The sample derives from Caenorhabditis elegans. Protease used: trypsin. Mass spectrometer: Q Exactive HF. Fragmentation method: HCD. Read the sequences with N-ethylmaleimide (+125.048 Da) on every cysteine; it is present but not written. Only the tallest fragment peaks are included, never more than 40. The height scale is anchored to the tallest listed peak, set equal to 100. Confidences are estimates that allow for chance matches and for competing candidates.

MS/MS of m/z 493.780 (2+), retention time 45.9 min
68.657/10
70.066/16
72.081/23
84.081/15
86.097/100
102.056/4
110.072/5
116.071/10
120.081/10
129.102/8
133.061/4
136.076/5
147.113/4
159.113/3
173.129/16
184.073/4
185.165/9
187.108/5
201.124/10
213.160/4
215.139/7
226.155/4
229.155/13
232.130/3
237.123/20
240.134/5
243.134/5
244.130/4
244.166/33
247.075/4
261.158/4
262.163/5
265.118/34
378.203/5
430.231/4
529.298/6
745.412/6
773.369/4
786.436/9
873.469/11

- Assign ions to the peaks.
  {"y1 +K": 147.113, "y2 +P": 244.166, "y5 +GLD": 529.298, "y8 +GSL": 786.436, "y9 +S": 873.469, "b2 +LS": 201.124, "y1-H2O": 129.102, "y2-H2O": 226.155, "b3-H2O": 240.134, "a2": 173.129, "immonium P": 70.066, "immonium K-NH3": 84.081, "immonium L/I": 86.097}

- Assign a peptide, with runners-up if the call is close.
  LSGSLGLDPK (very high)

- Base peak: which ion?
  m/z 86.097 is labelled immonium L/I, which refers to the immonium ion of leucine or isoleucine.

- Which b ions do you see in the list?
  b2.

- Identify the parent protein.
  RutC family protein C23G10.2 (C23G10.2, Q10121), residues 68 to 77.